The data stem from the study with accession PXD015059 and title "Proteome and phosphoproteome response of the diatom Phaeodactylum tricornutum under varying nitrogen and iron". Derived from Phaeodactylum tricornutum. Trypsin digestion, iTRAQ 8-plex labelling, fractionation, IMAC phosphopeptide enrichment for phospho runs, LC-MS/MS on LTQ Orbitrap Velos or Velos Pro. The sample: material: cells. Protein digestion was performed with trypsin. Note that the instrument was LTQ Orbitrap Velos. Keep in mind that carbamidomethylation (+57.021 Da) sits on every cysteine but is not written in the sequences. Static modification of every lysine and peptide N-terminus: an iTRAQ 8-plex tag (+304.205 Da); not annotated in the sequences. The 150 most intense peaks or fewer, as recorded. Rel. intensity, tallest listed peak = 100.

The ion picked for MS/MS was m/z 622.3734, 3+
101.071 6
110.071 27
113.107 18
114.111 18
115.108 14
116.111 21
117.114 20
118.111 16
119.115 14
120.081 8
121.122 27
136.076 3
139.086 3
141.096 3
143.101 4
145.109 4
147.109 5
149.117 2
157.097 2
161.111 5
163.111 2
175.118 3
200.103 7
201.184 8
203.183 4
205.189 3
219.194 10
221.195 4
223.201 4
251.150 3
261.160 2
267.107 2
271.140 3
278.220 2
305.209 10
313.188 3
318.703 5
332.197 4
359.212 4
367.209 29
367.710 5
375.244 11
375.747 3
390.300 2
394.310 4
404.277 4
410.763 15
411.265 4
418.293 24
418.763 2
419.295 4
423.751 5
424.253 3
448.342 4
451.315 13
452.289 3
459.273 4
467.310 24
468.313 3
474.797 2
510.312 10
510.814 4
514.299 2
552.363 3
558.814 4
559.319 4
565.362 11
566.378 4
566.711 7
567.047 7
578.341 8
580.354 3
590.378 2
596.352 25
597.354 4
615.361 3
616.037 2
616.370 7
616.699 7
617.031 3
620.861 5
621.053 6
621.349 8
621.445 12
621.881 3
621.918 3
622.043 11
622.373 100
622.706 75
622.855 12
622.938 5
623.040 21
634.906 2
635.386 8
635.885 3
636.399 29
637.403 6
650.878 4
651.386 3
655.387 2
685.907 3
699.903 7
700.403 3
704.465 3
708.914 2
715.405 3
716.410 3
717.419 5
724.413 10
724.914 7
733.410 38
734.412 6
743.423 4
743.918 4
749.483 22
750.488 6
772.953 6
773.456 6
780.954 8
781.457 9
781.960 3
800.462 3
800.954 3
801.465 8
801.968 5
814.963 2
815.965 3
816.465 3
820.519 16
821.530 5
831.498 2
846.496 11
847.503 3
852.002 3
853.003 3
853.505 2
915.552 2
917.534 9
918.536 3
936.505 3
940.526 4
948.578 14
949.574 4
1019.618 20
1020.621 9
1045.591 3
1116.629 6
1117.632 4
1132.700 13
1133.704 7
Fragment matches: none
Peptide call: not identified
Precursor neutral mass: 1864.098 Da